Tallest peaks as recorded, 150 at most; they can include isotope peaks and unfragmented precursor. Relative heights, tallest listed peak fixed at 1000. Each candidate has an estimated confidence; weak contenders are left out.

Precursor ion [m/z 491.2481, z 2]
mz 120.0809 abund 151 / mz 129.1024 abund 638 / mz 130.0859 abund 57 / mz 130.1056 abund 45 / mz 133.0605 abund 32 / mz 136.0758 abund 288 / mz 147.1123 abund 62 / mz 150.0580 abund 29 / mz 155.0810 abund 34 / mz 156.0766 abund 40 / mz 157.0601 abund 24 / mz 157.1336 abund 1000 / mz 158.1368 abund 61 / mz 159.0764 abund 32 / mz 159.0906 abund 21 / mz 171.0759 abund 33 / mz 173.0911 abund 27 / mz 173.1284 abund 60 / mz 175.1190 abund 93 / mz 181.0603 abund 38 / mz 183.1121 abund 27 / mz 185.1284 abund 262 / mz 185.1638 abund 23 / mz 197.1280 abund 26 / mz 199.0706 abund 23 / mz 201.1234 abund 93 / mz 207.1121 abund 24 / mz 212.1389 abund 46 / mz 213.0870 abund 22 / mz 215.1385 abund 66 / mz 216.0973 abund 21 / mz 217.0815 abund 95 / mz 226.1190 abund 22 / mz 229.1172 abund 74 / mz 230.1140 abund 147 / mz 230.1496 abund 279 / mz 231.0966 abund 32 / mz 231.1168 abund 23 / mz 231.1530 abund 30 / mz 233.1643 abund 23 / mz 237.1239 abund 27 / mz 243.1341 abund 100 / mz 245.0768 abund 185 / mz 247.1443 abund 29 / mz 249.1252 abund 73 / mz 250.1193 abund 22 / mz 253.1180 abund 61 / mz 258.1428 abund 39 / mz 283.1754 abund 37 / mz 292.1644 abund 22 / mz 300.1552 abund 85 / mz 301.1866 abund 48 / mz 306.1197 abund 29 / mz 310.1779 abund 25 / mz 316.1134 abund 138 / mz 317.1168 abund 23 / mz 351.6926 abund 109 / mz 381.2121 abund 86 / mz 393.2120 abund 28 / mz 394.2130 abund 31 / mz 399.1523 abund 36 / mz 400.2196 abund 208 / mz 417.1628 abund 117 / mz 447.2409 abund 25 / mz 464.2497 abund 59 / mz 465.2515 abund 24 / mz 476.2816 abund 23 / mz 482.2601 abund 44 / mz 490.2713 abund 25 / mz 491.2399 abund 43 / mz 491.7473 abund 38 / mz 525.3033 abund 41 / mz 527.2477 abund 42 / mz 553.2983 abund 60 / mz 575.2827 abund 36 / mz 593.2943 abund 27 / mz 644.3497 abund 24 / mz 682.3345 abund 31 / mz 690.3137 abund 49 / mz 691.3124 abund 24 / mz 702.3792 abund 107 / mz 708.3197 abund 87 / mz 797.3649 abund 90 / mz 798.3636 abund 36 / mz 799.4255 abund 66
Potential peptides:
#1 ALDEATKYA [0.99]
Explained intensity: 39%
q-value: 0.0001
Protein match: Medium-chain specific acyl-CoA dehydrogenase, mitochondrial (Acadm, P45952)
Protein positions: 295-303
Taxon: Mus musculus
Cleavage: one end was not made by the enzyme
Order not shown by the fragments: A1-L2, Y8-A9
Assignments: 157.1336 [a2] | 136.0758 [Imm-Y] | 185.1284 [b2] | 316.1134 [internal-DEA] | 417.1628 [internal-DEAT] | 797.3649 [y7] | 381.2121 [y3] | 300.1552 [b3] | 158.1368 [a2 iso1] | 253.1180 [y2] | 553.2983 [y5] | 464.2497 [y4-18] | 301.1866 [internal-ATK] | 482.2601 [y4] | 283.1754 [internal-ATK-18] | 798.3636 [y7 iso1] | 682.3345 [y6] | 393.2120 [internal-TKY] | 465.2515 [y4-18 iso1] | 317.1168 [internal-DEA iso1]

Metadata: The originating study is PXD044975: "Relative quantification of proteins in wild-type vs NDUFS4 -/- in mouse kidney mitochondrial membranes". Taxonomy: Mus musculus. The study examines how loss of complex I subunit NDUFS4, in a mouse model of Leigh syndrome, affects complex I structure, assembly and function. This dataset gives label-free relative quantification of proteins in kidney mitochondrial membranes from wild-type and ndufs4 knockout littermates, with repeated injections of one sample per genotype. Digest: trypsin. Setup: Q Exactive HF, HCD.